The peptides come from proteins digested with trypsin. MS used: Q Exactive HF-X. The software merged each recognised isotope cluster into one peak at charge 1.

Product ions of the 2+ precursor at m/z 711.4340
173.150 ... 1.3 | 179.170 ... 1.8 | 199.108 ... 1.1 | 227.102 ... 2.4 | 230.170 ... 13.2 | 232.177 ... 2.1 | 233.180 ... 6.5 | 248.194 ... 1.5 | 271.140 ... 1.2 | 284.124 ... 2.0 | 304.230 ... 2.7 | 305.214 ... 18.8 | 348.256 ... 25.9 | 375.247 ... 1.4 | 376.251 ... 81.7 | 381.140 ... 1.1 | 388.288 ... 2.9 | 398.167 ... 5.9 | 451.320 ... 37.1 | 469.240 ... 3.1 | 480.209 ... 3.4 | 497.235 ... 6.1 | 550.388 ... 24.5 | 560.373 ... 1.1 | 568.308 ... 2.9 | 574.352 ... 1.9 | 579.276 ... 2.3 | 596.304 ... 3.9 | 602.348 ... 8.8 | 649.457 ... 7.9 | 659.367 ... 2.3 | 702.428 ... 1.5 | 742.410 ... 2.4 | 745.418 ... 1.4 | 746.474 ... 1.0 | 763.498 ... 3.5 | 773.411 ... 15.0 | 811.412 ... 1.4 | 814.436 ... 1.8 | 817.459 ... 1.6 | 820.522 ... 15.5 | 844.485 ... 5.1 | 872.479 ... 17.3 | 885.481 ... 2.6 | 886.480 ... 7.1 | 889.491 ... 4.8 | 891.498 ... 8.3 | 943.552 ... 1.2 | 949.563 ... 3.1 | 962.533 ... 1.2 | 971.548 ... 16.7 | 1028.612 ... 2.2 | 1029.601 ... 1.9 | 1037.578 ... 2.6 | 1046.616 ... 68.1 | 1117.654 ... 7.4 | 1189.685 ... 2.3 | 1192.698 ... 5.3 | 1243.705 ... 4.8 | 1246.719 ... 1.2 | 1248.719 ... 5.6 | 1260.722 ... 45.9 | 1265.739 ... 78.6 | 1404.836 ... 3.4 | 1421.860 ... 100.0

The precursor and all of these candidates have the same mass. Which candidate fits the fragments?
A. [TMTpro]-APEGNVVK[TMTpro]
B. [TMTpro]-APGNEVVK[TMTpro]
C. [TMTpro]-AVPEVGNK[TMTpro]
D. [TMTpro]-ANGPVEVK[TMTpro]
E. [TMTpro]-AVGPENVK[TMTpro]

Answer: A

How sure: 0.99
Fragment ions:
| m/z | ion |
|---|---|
| 451.32 | y1 |
| 550.39 | y2 |
| 649.46 | y3 |
| 763.50 | y4 |
| 820.52 | y5 |
| 949.56 | y6 |
| 1046.62 | y7 |
| 376.25 | b1 |
| 602.35 | b3 |
| 659.37 | b4 |
| 773.41 | b5 |
| 872.48 | b6 |
| 971.55 | b7 |
| 746.47 | y4-NH3 |
| 1028.61 | y7-H2O |
| 348.26 | a1 |
| 574.35 | a3 |
| 745.42 | a5 |
| 844.49 | a6 |
| 943.55 | a7 |
| 702.43 | precursor-H2O²⁺ |
| 1421.86 | precursor |
| 199.11 | internal-PE-CO |
| 227.10 | internal-PE |
| 271.14 | internal-GNV |
| 284.12 | internal-PEG |
| 398.17 | internal-PEGN |
| 497.24 | internal-PEGNV |
| 596.30 | internal-PEGNVV |
| 305.21 | cleaved tag |
| 1029.60 | y7-H2O 13C |